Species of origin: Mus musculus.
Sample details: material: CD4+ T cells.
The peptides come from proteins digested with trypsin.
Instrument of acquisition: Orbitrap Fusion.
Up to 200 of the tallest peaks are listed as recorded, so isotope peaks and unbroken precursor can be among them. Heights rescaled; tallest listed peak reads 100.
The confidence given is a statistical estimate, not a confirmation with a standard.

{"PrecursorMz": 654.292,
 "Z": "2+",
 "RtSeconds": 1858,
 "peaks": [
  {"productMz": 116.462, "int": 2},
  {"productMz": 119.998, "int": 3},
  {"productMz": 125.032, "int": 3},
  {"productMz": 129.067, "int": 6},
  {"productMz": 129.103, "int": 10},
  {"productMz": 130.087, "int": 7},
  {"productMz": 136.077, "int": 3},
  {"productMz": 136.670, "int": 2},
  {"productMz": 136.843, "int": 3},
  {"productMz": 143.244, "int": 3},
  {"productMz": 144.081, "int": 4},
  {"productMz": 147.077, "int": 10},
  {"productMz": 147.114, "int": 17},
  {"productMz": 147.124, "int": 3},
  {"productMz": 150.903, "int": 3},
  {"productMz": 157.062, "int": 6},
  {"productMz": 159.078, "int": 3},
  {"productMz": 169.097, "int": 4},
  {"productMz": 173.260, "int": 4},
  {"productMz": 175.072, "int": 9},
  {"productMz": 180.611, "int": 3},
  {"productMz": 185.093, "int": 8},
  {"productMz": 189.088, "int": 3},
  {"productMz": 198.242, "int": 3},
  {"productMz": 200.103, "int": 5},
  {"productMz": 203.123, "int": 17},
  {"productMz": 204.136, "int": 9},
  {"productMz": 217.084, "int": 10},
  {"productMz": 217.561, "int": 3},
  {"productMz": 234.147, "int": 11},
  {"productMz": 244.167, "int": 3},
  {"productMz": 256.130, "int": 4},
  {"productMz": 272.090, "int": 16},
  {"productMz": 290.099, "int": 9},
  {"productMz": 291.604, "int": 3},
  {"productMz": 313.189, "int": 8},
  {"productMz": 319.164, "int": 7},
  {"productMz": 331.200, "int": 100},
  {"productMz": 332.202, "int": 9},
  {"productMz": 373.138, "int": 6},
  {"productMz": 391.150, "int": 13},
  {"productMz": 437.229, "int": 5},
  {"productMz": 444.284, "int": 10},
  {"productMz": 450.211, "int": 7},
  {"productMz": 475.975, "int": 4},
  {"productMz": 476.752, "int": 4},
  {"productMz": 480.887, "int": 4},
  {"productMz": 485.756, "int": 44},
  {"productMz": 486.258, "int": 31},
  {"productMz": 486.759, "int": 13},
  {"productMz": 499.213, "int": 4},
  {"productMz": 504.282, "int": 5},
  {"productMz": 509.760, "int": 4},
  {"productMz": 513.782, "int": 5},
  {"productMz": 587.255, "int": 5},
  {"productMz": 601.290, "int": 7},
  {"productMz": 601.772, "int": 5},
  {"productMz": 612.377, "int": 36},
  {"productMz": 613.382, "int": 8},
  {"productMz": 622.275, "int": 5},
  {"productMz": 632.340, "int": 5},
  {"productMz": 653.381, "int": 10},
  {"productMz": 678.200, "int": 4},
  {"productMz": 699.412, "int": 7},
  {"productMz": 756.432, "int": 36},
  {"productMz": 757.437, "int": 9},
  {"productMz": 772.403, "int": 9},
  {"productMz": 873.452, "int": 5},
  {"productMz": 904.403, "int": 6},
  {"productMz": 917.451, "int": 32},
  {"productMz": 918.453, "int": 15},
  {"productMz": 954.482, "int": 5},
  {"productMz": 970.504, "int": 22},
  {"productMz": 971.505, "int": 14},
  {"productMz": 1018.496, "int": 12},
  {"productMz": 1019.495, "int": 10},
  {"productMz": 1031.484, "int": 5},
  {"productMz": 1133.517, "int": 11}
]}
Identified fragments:
- 147.114: y1 +K
- 234.147: y2 +S
- 331.200: y3 +P
- 444.284: y4 +L
- 612.377: y6 +PA
- 699.412: y7 +S
- 756.432: y8 +G
- 917.451: y9 +C(cm)
- 1018.496: y10 +T
- 1133.517: y11 +D
- 175.072: b2 +SS
- 290.099: b3 +D
- 391.150: b4 +T
- 129.103: y1-18
- 130.087: y1-17
- 313.189: y3-18
- 601.772: y12-18^2+
- 157.062: b2-18
- 272.090: b3-18
- 373.138: b4-18
- 678.200: b7-18
- 147.077: a2
- 169.097: int. PA
- 185.093: int. SP
- 189.088: int. DT-28
- 217.084: int. DT
- 256.130: int. SPA
- 332.202: y3 isotope
- 613.382: y6 isotope
- 757.437: y8 isotope
- 918.453: y9 isotope
- 1019.495: y10 isotope
Peptide: SSDTC(cm)GSPALPSK (0.99)
Modified residues: carboxymethylation on C5
Chemical formula: C52H86N14O23S
Backbone bonds with an ion: 10 of 12
Taxon: Mus musculus
Measured neutral mass: 1306.569 Da